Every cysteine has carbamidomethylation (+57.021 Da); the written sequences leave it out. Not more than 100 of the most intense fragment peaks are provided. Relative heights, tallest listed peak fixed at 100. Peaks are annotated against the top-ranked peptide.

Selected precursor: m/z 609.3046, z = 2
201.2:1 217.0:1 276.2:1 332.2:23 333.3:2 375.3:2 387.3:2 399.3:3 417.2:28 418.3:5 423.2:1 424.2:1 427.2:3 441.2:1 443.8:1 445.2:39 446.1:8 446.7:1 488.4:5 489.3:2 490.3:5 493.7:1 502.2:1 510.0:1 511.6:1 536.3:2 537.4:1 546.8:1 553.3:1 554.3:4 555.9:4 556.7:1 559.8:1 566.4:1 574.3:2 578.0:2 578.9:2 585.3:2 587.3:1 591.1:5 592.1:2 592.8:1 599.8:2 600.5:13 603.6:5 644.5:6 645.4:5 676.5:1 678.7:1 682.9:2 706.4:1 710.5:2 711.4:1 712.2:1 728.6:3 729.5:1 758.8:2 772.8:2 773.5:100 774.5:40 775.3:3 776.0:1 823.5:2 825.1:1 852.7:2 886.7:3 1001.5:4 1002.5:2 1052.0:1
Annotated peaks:
m/z 490.3: y4
m/z 773.5: y7 +PSV
m/z 387.3: y7^2
m/z 886.7: y8 +I
m/z 1001.5: y9 +D
m/z 332.2: b3 +TDD
m/z 445.2: b4 +I
m/z 728.6: b7 +PSV
m/z 427.2: b4-H2O
m/z 710.5: b7-H2O
m/z 417.2: a4
m/z 600.5: p-H2O^2
m/z 446.1: b4 iso1
m/z 729.5: b7 iso1
m/z 774.5: y7 iso1
m/z 1002.5: y9 iso1
ID: TDDIPSVDLSR (99%)
Mods: none
Elemental formula: C50H84N14O21
Calculated mass: 1216.5935 Da
Mass error: +0.9 ppm
Backbone bonds with an ion: 4 of 10
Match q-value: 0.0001
Neutral mass: 1216.595 Da
Order taken from the database: T1-D2, P5-V7, D8-R11

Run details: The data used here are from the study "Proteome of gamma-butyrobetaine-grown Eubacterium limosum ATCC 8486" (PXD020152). This one is from Eubacterium limosum. Digestion of the proteins employed trypsin. The data come from Orbitrap Fusion. Fragments were measured at unit resolution, so match them within 0.5 m/z.